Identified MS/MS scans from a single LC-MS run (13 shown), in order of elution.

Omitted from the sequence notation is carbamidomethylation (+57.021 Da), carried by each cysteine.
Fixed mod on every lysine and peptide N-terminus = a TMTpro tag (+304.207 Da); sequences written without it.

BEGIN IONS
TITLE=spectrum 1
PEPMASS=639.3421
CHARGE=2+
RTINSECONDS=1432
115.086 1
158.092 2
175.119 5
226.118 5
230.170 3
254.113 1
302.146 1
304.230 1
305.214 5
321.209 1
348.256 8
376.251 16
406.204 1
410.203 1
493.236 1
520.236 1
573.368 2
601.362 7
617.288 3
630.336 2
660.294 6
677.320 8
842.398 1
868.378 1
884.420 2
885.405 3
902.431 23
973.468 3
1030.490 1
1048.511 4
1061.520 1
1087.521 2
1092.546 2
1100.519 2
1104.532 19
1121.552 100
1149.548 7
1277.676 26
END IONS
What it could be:
  APQPSSSGSR	firm, 99%
Error: +0.0 ppm | Species: Mus musculus | Order not fixed by the main ion series: P2-Q3, P4-S5, S7-S9
Interpreted peaks: 158.09 = y1-NH3, 175.12 = y1, 302.15 = y3-NH3, 305.21 = cleaved tag, 348.26 = a1, 376.25 = b1, 406.20 = y4, 410.20 = int PQPS, 493.24 = y5, 573.37 = a3, 601.36 = b3, 630.34 = precursor-H2O^2+, 660.29 = y7-NH3, 677.32 = y7, 884.42 = y9-H2O, 885.41 = y9-NH3, 902.43 = y9, 1277.68 = precursor

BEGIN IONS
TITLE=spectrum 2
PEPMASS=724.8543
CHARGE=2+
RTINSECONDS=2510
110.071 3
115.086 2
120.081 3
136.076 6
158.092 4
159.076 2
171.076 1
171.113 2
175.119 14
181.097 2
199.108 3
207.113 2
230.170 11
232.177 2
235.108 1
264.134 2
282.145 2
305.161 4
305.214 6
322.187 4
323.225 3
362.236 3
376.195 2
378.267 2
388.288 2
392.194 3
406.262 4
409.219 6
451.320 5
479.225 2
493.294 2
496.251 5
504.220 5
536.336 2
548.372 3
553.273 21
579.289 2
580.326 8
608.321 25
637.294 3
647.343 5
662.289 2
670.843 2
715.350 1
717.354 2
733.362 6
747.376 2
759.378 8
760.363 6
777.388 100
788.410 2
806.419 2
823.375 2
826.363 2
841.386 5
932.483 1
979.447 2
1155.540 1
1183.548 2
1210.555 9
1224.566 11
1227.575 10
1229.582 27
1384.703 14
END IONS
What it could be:
  TSDPTM(ox)SSFR	firm, 99%
Error: +0.2 ppm | Species: Mus musculus | Order not fixed by the main ion series: P4-T5
Interpreted peaks: 120.08 = Imm-F, 158.09 = y1-NH3, 175.12 = y1, 305.16 = y2-NH3, 305.21 = cleaved tag, 322.19 = y2, 378.27 = a1, 392.19 = y3-NH3, 406.26 = b1, 409.22 = y3, 479.23 = y4-NH3, 493.29 = b2, 496.25 = y4, 579.29 = y5-CH4SO, 580.33 = a3, 608.32 = b3, 777.39 = y7-CH4SO, 788.41 = b5-H2O, 806.42 = b5, 823.38 = y7-H2O, 841.39 = y7, 979.45 = y9-CH4SO

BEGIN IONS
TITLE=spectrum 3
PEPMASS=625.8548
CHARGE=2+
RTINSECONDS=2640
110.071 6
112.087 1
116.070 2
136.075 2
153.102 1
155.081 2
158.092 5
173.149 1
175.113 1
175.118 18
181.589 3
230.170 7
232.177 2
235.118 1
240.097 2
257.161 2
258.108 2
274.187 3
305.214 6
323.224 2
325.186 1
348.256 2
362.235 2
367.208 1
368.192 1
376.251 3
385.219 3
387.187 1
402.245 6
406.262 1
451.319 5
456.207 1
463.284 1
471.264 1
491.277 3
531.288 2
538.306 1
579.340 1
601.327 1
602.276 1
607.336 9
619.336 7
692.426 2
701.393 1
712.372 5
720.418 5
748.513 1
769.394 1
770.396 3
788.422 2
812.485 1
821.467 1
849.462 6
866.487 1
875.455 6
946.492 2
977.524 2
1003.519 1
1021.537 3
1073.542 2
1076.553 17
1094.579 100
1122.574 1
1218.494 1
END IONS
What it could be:
  ASSGLEQVR	firm, 99%
Error: -0.0 ppm | Species: Mus musculus | Order not fixed by the main ion series: none
Interpreted peaks: 112.09 = Imm-R-NH3, 158.09 = y1-NH3, 175.12 = y1, 257.16 = y2-NH3, 274.19 = y2, 305.21 = cleaved tag, 348.26 = a1, 376.25 = b1, 385.22 = y3-NH3, 387.19 = int SGLE, 402.25 = y3, 463.28 = b2, 531.29 = y4, 579.34 = a4, 607.34 = b4, 692.43 = a5, 701.39 = y6, 720.42 = b5, 788.42 = y7, 821.47 = a6, 849.46 = b6, 875.46 = y8, 977.52 = b7
Probable second peptide in the scan: GEAGAQGPMGPSGPAGAR, 3+, precursor 624.65. Ions: 471.26 = y5, 491.28 = b2, 619.34 = b4, 712.37 = y8, 769.39 = y9

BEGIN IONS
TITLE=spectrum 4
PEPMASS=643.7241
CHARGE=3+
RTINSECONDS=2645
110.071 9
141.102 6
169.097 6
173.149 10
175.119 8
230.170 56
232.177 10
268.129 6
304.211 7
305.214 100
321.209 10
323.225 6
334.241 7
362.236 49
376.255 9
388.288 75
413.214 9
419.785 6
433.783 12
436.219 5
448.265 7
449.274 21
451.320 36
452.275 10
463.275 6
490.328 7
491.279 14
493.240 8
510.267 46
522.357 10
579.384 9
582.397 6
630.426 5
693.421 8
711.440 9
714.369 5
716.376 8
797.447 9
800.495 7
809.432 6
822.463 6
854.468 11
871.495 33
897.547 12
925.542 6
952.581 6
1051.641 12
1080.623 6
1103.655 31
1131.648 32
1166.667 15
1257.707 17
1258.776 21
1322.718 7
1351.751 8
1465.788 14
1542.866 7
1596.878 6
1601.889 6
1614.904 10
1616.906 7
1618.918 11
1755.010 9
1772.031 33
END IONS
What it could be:
  KEIQENQK	good, 90%
Error: -0.4 ppm | Species: Mus musculus | Order not fixed by the main ion series: K1-E2
Interpreted peaks: 305.21 = cleaved tag, 433.78 = b2^2+, 451.32 = y1, 490.33 = b3^2+, 579.38 = y2, 693.42 = y3, 822.46 = y4

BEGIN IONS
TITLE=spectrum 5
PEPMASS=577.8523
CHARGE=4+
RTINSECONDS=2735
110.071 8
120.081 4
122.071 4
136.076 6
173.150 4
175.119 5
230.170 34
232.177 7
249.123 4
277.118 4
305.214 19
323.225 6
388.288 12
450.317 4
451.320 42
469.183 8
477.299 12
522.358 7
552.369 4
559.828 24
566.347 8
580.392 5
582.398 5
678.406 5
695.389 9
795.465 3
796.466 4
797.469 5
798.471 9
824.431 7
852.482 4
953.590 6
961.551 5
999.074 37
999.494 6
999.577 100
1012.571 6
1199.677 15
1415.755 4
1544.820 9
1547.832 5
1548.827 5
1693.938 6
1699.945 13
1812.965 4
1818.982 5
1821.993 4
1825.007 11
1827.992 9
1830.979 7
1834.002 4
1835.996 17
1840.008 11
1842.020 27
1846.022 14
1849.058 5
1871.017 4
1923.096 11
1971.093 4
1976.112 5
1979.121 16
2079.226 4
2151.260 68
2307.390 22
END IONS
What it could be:
  KTDVKEEDK	good, 90%
Error: +0.4 ppm | Species: Mus musculus | Order not fixed by the main ion series: K1-D3, V4-K5
Interpreted peaks: 305.21 = cleaved tag, 451.32 = y1, 477.30 = b3^2+, 566.35 = y2, 678.41 = y6^2+, 695.39 = y3, 824.43 = y4, 953.59 = b3

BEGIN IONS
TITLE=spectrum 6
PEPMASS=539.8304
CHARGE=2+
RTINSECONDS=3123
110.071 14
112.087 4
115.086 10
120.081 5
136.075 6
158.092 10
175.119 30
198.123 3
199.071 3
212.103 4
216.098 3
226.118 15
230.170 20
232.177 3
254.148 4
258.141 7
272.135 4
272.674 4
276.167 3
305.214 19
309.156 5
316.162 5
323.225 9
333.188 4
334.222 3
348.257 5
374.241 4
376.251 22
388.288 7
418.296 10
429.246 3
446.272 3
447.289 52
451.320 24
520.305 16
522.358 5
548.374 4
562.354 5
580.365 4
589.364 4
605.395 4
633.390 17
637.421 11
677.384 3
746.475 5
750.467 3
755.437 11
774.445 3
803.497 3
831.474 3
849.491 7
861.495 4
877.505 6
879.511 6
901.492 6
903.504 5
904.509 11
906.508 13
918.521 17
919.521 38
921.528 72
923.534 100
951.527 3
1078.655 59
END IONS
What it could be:
  GGTILGTR	good, 90%
Error: -0.4 ppm | Species: Mus musculus | Order not fixed by the main ion series: G1-T3
Interpreted peaks: 112.09 = Imm-R-NH3, 158.09 = y1-NH3, 175.12 = y1, 276.17 = y2, 305.21 = cleaved tag, 316.16 = y3-NH3, 333.19 = y3, 429.25 = y4-NH3, 446.27 = y4, 520.31 = b3, 605.40 = a4, 633.39 = b4, 746.48 = b5, 803.50 = b6, 1078.66 = precursor

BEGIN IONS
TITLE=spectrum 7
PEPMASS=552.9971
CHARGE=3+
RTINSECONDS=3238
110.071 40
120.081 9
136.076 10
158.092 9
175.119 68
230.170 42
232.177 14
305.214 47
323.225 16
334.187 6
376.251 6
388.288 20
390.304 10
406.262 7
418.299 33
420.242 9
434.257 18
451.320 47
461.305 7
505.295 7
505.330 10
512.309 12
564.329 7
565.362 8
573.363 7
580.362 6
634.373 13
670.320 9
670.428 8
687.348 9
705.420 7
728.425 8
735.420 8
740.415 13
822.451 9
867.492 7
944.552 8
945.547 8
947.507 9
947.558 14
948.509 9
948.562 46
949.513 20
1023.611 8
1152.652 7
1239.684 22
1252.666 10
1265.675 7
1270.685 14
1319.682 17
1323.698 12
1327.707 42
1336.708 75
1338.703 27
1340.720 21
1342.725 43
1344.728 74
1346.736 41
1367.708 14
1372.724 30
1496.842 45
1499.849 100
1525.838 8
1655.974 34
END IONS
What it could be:
  LSETSIKDR	firm, 99%
Error: -0.5 ppm | Species: Mus musculus | Order not fixed by the main ion series: I6-D8
Interpreted peaks: 158.09 = y1-NH3, 175.12 = y1, 305.21 = cleaved tag, 390.30 = a1, 418.30 = b1, 505.33 = b2, 512.31 = y6^2+, 634.37 = b3, 705.42 = y3-NH3, 735.42 = b4, 822.45 = b5, 1023.61 = y6, 1152.65 = y7, 1239.68 = y8

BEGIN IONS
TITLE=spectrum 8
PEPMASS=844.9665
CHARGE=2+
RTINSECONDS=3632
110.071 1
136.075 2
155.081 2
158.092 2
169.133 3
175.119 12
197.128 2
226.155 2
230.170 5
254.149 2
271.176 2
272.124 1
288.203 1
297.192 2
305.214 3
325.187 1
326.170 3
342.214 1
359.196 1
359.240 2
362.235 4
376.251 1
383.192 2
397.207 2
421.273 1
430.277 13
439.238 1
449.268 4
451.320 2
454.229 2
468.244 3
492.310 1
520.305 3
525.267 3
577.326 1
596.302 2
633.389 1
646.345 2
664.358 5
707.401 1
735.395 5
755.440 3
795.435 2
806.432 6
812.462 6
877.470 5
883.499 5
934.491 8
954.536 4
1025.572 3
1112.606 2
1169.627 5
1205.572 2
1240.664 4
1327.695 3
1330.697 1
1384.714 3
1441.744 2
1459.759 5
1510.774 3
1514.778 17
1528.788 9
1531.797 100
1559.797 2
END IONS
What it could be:
  GSAGSAAAGPVEAAIR	firm, 99%
Error: +0.4 ppm | Species: Mus musculus | Order not fixed by the main ion series: P10-E12
Interpreted peaks: 158.09 = y1-NH3, 175.12 = y1, 254.15 = int GPV, 271.18 = y2-NH3, 272.12 = int EAA, 288.20 = y2, 305.21 = cleaved tag, 325.19 = int AGPV, 326.17 = int PVE, 342.21 = y3-NH3, 359.24 = y3, 362.24 = b1, 383.19 = int GPVE, 397.21 = int PVEA, 421.27 = a2, 430.28 = y4, 449.27 = b2, 468.24 = int PVEAA, 492.31 = a3, 520.31 = b3, 577.33 = b4, 646.35 = b5-H2O, 664.36 = b5, 707.40 = a6, 735.40 = b6, 755.44 = y7, 795.44 = y8-NH3, 806.43 = b7, 812.46 = y8, 877.47 = b8, 883.50 = y9, 934.49 = b9, 954.54 = y10, 1025.57 = y11, 1112.61 = y12, 1169.63 = y13, 1240.66 = y14, 1327.70 = y15, 1330.70 = b13

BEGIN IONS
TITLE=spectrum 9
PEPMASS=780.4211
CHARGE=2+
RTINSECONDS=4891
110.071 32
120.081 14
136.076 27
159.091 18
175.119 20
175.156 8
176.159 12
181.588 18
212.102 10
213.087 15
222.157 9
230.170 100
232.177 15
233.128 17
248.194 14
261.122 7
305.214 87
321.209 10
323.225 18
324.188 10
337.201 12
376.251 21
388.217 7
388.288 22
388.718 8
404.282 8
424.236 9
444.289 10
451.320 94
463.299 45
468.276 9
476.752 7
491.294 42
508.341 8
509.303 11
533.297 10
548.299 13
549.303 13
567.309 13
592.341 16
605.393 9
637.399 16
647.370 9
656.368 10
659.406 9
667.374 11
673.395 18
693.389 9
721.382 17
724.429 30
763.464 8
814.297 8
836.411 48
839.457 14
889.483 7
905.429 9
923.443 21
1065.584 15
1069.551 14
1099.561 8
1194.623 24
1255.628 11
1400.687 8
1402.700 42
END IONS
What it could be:
  WTEDSWK	firm, 99%
Error: -0.0 ppm | Species: Mus musculus | Order not fixed by the main ion series: none
Interpreted peaks: 159.09 = Imm-W, 305.21 = cleaved tag, 451.32 = y1, 463.30 = a1, 491.29 = b1, 592.34 = b2, 637.40 = y2, 693.39 = a3, 721.38 = b3, 724.43 = y3, 836.41 = b4, 839.46 = y4, 905.43 = b5-H2O, 923.44 = b5, 1069.55 = y6

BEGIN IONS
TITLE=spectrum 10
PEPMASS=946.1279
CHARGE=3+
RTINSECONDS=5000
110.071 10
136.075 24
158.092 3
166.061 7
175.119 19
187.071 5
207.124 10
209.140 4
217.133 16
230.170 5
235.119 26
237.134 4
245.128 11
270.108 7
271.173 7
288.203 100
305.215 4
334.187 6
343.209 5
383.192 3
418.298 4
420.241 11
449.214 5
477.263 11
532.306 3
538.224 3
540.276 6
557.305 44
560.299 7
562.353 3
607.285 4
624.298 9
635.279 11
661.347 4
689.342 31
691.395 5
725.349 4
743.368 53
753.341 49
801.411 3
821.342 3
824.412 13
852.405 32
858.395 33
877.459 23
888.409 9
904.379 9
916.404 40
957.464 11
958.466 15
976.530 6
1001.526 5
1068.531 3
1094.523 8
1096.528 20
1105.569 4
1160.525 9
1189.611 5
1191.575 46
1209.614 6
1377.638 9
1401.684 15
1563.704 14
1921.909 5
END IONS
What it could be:
  LGSEADVESQDPDSTSLLESEAPR	good, 90%
Error: +1.3 ppm | Order not fixed by the main ion series: G2-S3, A5-D6, S9-D11, P12-D13, S14-T15, S16-L17, L18-E21, A22-P23
Interpreted peaks: 158.09 = y1-NH3, 175.12 = y1, 305.22 = cleaved tag, 343.21 = y3, 418.30 = b1, 562.35 = b3, 691.40 = b4, 801.41 = y7, 877.46 = b6, 976.53 = b7, 1001.53 = y9, 1105.57 = b8, 1189.61 = y11, 1401.68 = y13
Probable second peptide in the scan: DGM(ox)EYPFIGEGEPHVDGEPGDLR, 3+, precursor 946.11. Ions: 288.20 = y2, 477.26 = b2, 557.31 = y5, 624.30 = b3, 743.37 = y7, 753.34 = b4, 858.40 = y8, 916.40 = b5, 957.46 = y9, 1094.52 = y10, 1160.53 = b7, 1191.58 = y11, 1377.64 = y13, 1563.70 = y15

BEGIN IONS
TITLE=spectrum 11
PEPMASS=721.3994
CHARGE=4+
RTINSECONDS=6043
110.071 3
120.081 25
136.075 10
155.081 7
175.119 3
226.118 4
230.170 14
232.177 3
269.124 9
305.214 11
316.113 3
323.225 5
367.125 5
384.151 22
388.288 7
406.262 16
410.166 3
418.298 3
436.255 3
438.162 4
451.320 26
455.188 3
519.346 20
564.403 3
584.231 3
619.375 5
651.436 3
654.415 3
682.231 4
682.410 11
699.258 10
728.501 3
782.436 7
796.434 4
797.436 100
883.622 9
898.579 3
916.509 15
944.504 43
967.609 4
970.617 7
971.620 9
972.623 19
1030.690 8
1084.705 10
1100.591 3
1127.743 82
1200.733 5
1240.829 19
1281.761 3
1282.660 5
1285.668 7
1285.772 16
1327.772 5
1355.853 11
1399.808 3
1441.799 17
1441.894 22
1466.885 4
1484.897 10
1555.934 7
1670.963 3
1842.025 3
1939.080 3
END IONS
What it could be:
  TLYDFPGNDAEDLPFKK	firm, 99%
Error: +0.1 ppm | Species: Mus musculus | Order not fixed by the main ion series: G7-N8
Interpreted peaks: 120.08 = Imm-F, 136.08 = Imm-Y, 155.08 = int PG, 269.12 = int PGN, 305.21 = cleaved tag, 316.11 = int DAE, 384.15 = int PGND, 406.26 = b1, 451.32 = y1, 455.19 = int PGNDA, 519.35 = b2, 584.23 = int PGNDAE, 654.42 = a3, 682.41 = b3, 797.44 = b4, 883.62 = y2, 916.51 = a5, 944.50 = b5, 1030.69 = y3, 1127.74 = y4, 1240.83 = y5, 1355.85 = y6, 1441.80 = precursor^2+, 1466.89 = y7-H2O, 1484.90 = y7, 1555.93 = y8, 1670.96 = y9, 1842.03 = y11, 1939.08 = y12

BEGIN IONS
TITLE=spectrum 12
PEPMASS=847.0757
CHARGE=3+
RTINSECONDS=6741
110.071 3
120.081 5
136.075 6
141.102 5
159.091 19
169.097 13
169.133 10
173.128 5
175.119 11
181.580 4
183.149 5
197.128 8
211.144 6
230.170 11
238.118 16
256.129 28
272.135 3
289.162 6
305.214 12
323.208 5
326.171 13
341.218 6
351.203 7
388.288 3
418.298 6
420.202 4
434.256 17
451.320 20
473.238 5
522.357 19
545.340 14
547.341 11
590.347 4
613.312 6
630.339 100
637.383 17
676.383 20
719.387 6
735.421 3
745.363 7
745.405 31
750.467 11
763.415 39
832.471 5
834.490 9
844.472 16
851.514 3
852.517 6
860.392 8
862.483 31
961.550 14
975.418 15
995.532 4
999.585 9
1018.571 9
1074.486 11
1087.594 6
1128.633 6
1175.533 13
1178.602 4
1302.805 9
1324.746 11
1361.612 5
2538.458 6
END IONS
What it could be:
  ELESVVGCWTVDDDPLMNR	firm, 99%
Error: -0.1 ppm | Species: Mus musculus | Order not fixed by the main ion series: P15-L16
Interpreted peaks: 159.09 = Imm-W, 175.12 = y1, 183.15 = int PL-CO, 211.14 = int PL, 272.14 = y2-NH3, 289.16 = y2, 305.21 = cleaved tag, 326.17 = int DPL, 420.20 = y3, 434.26 = b1, 547.34 = b2, 613.31 = y5-NH3, 630.34 = y5, 676.38 = b3, 735.42 = a4, 745.36 = y6, 745.41 = b4-H2O, 763.42 = b4, 834.49 = a5, 844.47 = b5-H2O, 860.39 = y7, 862.48 = b5, 961.55 = b6, 975.42 = y8, 1018.57 = b7, 1074.49 = y9, 1175.53 = y10, 1178.60 = b8, 1361.61 = y11

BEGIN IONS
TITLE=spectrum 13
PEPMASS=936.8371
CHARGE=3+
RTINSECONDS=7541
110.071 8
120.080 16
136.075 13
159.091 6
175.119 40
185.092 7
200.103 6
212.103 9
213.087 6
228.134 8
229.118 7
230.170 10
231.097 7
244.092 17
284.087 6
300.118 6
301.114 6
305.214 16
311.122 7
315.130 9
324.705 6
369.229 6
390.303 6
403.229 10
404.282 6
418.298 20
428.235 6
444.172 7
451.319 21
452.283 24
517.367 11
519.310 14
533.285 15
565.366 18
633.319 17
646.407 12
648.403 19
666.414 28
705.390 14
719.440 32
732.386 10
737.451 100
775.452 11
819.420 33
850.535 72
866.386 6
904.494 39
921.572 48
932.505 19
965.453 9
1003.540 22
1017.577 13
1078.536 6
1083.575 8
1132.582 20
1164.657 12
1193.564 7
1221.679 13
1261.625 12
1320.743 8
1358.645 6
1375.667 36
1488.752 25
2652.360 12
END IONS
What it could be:
  FLTALAQDGVINEEALSVTELDR	firm, 99%
Error: +0.6 ppm | Species: Mus musculus | Order not fixed by the main ion series: Q7-D8, T19-E20, L21-D22
Interpreted peaks: 120.08 = Imm-F, 175.12 = y1, 200.10 = int AQ, 213.09 = int TE-H2O, 228.13 = int IN, 229.12 = int LD, 231.10 = int TE, 244.09 = int QD, 301.11 = int QDG, 305.21 = cleaved tag, 315.13 = int AQD, 403.23 = y3, 444.17 = int NEEA, 452.28 = b1, 565.37 = b2, 633.32 = y5, 648.40 = b3-H2O, 666.41 = b3, 719.44 = b4-H2O, 732.39 = y6, 737.45 = b4, 819.42 = y7, 850.54 = b5, 921.57 = b6, 932.51 = y8, 1003.54 = y9, 1132.58 = y10, 1164.66 = b8, 1221.68 = b9, 1261.63 = y11, 1320.74 = b10, 1358.65 = y12-NH3, 1375.67 = y12, 1488.75 = y13
Probable second peptide in the scan: LVEEEIVSPSDLDLVMSDGLGMR, 3+, precursor 936.82. Ions: 517.37 = b2, 533.29 = y5, 646.41 = b3, 775.45 = b4, 866.39 = y8, 904.49 = b5, 965.45 = y9, 1017.58 = b6, 1078.54 = y10, 1193.56 = y11

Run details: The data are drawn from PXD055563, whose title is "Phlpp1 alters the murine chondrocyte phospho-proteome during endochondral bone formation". Derived from Mus musculus. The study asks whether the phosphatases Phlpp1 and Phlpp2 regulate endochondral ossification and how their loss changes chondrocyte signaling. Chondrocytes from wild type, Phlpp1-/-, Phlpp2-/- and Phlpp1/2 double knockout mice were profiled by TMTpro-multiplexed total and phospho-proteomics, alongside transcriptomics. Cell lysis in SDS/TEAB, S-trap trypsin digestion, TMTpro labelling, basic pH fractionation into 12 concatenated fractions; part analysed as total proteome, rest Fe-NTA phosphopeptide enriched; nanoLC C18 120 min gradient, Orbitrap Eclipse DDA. Recorded for this sample: material: chondrocytes; extract: total protein (unenriched); fraction: 07. Cleavage enzyme: trypsin.